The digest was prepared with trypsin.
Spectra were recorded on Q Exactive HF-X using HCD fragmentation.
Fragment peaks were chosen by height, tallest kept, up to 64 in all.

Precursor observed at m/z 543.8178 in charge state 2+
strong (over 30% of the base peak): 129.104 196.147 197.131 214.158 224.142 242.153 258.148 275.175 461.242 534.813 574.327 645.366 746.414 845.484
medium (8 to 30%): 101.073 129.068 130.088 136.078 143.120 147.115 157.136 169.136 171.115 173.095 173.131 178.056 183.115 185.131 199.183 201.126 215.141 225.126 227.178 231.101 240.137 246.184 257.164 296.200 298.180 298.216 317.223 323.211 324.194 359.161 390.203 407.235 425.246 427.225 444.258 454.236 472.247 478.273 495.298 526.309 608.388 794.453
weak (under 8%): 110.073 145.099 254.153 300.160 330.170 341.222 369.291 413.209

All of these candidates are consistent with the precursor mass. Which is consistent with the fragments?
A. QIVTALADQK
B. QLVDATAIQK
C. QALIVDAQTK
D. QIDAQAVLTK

Answer: A, QIVTALADQK.

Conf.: near certain, 99%
Fragment annotation:
m/z 101.073: a1
m/z 129.104: y1-H2O
m/z 130.088: y1-NH3
m/z 145.099: internal TA-CO
m/z 147.115: y1
m/z 157.136: internal AL-CO
m/z 173.095: internal TA
m/z 173.131: internal VT-CO
m/z 183.115: internal VT-H2O
m/z 185.131: internal AL
m/z 201.126: internal VT
m/z 214.158: a2
m/z 224.142: b2-H2O
m/z 225.126: b2-NH3
m/z 242.153: b2
m/z 257.164: y2-H2O
m/z 258.148: y2-NH3
m/z 275.175: y2
m/z 300.160: internal LAD
m/z 323.211: b3-H2O
m/z 324.194: b3-NH3
m/z 341.222: b3
m/z 390.203: y3
m/z 425.246: b4-NH3
m/z 461.242: y4
m/z 495.298: b5-H2O
m/z 534.813: prec-H2O²⁺
m/z 574.327: y5
m/z 608.388: b6-H2O
m/z 645.366: y6
m/z 746.414: y7
m/z 794.453: b8-H2O
m/z 845.484: y8